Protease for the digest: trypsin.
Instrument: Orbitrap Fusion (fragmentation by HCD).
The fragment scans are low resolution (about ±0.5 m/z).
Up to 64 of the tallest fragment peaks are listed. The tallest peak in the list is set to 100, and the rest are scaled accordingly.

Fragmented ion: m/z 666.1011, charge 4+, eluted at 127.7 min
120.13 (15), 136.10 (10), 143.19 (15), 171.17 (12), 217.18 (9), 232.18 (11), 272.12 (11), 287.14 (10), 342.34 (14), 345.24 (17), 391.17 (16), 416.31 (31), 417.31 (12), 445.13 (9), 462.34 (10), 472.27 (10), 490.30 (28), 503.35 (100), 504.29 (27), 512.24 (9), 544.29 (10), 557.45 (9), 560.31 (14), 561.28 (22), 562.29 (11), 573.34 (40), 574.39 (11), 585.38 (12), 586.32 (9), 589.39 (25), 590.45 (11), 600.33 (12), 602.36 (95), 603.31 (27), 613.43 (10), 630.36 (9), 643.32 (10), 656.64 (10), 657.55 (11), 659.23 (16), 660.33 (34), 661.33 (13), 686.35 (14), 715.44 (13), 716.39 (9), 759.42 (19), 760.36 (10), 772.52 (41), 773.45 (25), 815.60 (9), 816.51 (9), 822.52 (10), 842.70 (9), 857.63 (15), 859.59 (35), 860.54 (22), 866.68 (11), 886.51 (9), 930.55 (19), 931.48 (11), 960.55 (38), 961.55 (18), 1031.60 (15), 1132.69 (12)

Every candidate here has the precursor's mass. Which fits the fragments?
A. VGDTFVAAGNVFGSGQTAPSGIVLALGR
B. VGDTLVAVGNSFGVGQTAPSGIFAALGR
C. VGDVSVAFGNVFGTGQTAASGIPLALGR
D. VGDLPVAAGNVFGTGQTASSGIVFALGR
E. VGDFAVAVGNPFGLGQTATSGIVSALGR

E

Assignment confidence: 90%
Fragment assignments:
503.35: y(5)
602.36: y(6)
772.52: y(8)
960.55: y(10)
859.59: y(9)
660.33: b(7)
416.31: y(4)
490.30: b(5)
504.29: y(5) M+1
603.31: y(6) M+1
589.39: b(6)
773.45: y(8) M+1
860.54: y(9) M+1
930.55: b(10)
759.42: b(8)
961.55: y(10) M+1
345.24: y(3)
1031.60: y(11)
120.13: Imm-F
715.44: y(7)
661.33: b(7) M+1
585.38: y(6)-17
417.31: y(4) M+1
1132.69: y(12)
272.12: b(3)
931.48: b(10) M+1
866.68: y(18)^2+
590.45: b(6) M+1
232.18: y(2)
760.36: b(8) M+1
472.27: b(5)-18